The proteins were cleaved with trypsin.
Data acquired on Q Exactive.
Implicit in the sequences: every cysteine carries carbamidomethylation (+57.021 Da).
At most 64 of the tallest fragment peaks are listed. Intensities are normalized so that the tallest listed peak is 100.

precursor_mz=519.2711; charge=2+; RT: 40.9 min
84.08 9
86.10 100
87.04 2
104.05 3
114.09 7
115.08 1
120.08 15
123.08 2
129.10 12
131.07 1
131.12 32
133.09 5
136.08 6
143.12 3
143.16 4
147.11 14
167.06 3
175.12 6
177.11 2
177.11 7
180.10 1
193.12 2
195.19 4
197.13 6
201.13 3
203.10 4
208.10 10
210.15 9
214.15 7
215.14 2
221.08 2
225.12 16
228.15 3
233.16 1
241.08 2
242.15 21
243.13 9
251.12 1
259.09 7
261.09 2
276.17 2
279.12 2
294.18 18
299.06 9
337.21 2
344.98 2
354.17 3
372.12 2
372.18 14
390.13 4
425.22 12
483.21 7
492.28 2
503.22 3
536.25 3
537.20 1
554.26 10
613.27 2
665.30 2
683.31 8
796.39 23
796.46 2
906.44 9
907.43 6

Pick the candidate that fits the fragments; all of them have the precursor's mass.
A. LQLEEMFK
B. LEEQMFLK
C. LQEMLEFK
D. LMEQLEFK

A.

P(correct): 99%
Peak annotations:
| m/z | ion |
|---|---|
| 147.11 | y1 |
| 294.18 | y2 |
| 425.22 | y3 |
| 554.26 | y4 |
| 683.31 | y5 |
| 796.39 | y6 |
| 242.15 | b2 |
| 129.10 | y1-H2O |
| 276.17 | y2-H2O |
| 536.25 | y4-H2O |
| 665.30 | y5-H2O |
| 906.44 | y7-H2O |
| 907.43 | y7-NH3 |
| 225.12 | b2-NH3 |
| 215.14 | int. LE-CO |
| 241.08 | int. EE-H2O |
| 243.13 | int. LE |
| 251.12 | int. MF-CO |
| 259.09 | int. EE |
| 261.09 | int. EM |
| 279.12 | int. MF |
| 354.17 | int. LEE-H2O |
| 372.12 | int. EEM-H2O |
| 372.18 | int. LEE |
| 390.13 | int. EEM |
| 503.22 | int. LEEM |
| 537.20 | int. EEMF |
| 84.08 | Imm-K-NH3 |
| 86.10 | Imm-L/I |
| 104.05 | Imm-M |
| 120.08 | Imm-F |